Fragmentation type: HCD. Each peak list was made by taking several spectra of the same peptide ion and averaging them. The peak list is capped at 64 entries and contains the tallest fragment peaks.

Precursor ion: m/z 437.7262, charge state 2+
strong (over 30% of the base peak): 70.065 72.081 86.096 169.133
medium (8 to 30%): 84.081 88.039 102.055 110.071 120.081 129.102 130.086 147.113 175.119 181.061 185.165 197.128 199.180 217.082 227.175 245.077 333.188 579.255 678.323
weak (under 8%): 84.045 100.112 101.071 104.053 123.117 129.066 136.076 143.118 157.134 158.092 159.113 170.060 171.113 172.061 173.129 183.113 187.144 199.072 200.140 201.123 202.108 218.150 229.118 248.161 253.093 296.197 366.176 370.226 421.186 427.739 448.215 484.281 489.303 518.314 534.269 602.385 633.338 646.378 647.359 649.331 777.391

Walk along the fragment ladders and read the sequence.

The precursor at m/z 437.7262, charge 2+, has a neutral mass of 873.438 Da.

y ladder as read from the C-terminus, with water plus a proton (19.018) as the base:
y1 175.119: +156.101 = R
y3 333.188: +158.069 = a gap (could be A + S, or G + T, in either order)
y4 448.215: +115.027 = D
y5 579.255: +131.040 = M
y6 678.323: +99.068 = V
y7 777.391: +99.068 = V
Interval from the last y ion to the full peptide (MH+): 97.05 = P

b series, read from the N-terminus, starting from a proton (1.007):
b2 197.128: +196.121 = a gap (could be P + V, in either order)
b3 296.197: +99.069 = V

What the steps support is PVVMD[158.069]R; they leave the rest open.

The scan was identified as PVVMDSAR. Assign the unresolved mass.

- SA: calculated 158.069, observed 158.069
The whole peptide comes to 873.438 Da, against 873.438 measured.

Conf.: very strong, 99%
Interpreted peaks: 175.119 y1 | 333.188 y3 | 448.215 y4 | 579.255 y5 | 678.323 y6 | 777.391 y7 | 197.128 b2 | 296.197 b3 | 158.092 y1-NH3 | 169.133 a2 | 70.065 imm. P | 72.081 imm. V | 88.039 imm. D | 104.053 imm. M